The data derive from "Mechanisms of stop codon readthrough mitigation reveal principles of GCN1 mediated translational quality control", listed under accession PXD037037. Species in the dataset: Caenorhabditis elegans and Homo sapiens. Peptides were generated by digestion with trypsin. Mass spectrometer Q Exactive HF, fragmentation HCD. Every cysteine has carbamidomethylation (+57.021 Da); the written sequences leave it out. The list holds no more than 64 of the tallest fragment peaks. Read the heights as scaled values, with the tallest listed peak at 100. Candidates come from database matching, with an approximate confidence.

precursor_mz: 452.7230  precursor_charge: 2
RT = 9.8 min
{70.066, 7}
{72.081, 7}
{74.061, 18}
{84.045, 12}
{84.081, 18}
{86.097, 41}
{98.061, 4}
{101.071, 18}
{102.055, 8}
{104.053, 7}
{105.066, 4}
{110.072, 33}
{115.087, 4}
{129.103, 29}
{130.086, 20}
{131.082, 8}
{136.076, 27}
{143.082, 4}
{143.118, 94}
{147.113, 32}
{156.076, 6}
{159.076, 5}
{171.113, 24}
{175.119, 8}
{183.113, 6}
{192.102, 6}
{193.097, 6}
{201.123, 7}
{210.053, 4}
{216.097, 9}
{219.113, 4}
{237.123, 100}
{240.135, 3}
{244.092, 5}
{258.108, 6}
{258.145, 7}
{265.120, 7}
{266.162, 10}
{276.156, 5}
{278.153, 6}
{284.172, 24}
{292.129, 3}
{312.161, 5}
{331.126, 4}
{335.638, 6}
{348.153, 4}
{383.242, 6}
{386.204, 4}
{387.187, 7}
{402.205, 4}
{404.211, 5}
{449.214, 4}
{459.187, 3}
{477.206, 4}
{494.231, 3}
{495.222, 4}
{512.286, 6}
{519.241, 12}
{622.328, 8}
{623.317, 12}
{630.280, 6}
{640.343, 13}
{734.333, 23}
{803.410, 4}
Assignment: GLSQDQEK - 0.99
PTMs: none
Chemical formula: C36H61N11O16
Mass error: +1.8 ppm
Intensity explained: 47%
Bonds covered: 6 of 7
Stretches of unproven order: G1-L2
Interpreted peaks: 84.045 imm E-H2O, 84.081 imm K-NH3, 86.097 imm L/I, 101.071 imm Q, 102.055 imm E, 129.103 y1-H2O, 130.086 y1-NH3, 143.118 a2, 147.113 y1, 171.113 b2, 240.135 b3-H2O, 258.145 b3, 276.156 y2, 331.126 internal SQD, 386.204 b4, 387.187 y3-NH3, 404.211 y3, 459.187 internal SQDQ, 519.241 y4, 630.280 y5-NH3, 734.333 y6